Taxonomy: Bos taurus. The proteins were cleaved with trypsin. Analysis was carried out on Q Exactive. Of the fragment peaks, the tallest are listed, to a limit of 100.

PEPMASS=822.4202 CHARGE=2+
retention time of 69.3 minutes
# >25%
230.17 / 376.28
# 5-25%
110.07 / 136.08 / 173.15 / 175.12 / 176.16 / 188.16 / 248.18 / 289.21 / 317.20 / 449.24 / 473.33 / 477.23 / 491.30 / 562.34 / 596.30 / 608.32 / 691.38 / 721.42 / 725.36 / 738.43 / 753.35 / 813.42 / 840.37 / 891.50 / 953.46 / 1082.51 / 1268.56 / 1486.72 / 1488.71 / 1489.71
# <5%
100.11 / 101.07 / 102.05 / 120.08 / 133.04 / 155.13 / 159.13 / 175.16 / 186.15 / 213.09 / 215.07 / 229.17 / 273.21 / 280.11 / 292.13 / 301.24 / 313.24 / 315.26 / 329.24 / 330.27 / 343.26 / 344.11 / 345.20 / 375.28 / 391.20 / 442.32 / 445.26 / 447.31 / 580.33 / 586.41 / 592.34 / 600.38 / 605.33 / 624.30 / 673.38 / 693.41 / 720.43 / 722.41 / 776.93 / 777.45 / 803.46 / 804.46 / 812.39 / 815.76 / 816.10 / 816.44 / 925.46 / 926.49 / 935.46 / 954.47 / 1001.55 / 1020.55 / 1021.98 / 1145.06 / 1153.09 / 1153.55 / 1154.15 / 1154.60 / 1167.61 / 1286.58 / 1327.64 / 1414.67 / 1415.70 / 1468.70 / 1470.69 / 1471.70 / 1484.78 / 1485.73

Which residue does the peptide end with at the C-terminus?
The residue is lysine (K).

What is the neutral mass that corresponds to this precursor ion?
Subtract 1.00728 from the m/z and multiply the result by 2: 1642.826 Da.

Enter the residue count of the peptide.
Length: 10 residues.

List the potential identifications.
(+229.16)-SC(+57.02)FESLEADK(+229.16) - 99%

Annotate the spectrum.
- 230.17: tag ion
- 376.28: y(1)
- 1268.56: b(9)
- 753.35: b(4)
- 317.20: b(1)
- 1082.51: b(7)
- 840.37: b(5)
- 562.34: y(3)
- 477.23: b(2)
- 953.46: b(6)
- 491.30: y(2)
- 596.30: a(3)
- 891.50: y(6)
- 813.42: precursor-H2O 2+
- 449.24: a(2)
- 691.38: y(4)
- 289.21: a(1)
- 120.08: imm(F)
- 624.30: b(3)
- 804.46: y(5)
- 925.46: a(6)
- 133.04: imm(C(cam))
- 1153.55: b(8)
- 1327.64: y(9)
- 1167.61: y(8)
- 673.38: y(4)-H2O
- 102.05: imm(E)
- 1020.55: y(7)
- 935.46: b(6)-H2O

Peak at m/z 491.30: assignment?
m/z 491.30 is due to y(2), that is, the last 2 residues (DK), charge 1+.

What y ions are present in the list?
y1, y2, y3, y4, y5, y6, y7, y8 and y9.

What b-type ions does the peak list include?
b1, b2, b3, b4, b5, b6, b7, b8 and b9.

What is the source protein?
Afamin (AFM, G3MYZ3), residues 508 to 517.